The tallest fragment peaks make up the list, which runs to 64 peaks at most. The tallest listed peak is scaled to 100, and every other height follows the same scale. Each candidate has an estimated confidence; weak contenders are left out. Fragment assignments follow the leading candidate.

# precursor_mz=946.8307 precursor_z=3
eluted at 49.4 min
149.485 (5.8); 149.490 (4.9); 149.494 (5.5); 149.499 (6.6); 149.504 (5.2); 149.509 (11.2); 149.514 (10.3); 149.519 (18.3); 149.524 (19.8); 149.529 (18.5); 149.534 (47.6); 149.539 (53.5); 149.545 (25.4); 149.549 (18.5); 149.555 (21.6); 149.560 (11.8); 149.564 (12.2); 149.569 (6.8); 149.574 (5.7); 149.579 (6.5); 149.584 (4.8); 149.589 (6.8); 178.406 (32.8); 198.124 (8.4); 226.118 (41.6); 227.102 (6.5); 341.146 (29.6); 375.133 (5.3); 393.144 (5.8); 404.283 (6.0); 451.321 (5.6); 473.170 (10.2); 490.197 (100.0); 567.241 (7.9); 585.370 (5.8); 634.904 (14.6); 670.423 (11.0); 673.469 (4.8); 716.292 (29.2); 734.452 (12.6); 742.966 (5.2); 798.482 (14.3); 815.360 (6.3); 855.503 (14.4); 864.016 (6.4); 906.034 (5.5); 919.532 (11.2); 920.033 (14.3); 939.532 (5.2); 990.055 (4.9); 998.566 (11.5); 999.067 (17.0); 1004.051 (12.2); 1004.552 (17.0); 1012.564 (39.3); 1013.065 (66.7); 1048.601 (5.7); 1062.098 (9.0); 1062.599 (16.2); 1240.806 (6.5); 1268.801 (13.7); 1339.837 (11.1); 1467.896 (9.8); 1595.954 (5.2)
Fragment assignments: y3 = 393.144, y4 = 490.197, y6 = 716.292, y7 = 815.360, b1 = 404.283, b3 = 673.469, b8^2 = 585.370, b9 = 1268.801, b9^2 = 634.904, b10 = 1339.837, b10^2 = 670.423, b11 = 1467.896, b11^2 = 734.452, b12 = 1595.954, b12^2 = 798.482, b13^2 = 855.503, b14^2 = 919.532, b16^2 = 1012.564, b17^2 = 1062.098, y3-18 = 375.133, y4-17 = 473.170, b15-17^2 = 939.532, b16-17^2 = 1004.051, a9 = 1240.806, internal PQD = 341.146, internal PEPQD = 567.241, b14^2 M+1 = 920.033, b16-17^2 M+1 = 1004.552, b16^2 M+1 = 1013.065, b17^2 M+1 = 1062.599
Putative IDs: {"[TMTpro]-VLRPQVTAVAQQNQGEVPEPQDM": 0.99}
Calculated mass: 2837.4666 Da | Cleavages seen: 13 of 22 | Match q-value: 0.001 | Protein's organism: Homo sapiens | Precursor neutral mass: 2837.470 Da | Peptide ends: one end was not made by the enzyme

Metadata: Sampled organism(s): Homo sapiens. Peptides were produced with trypsin as the protease. Fragmentation by HCD; spectra measured on Orbitrap Fusion Lumos.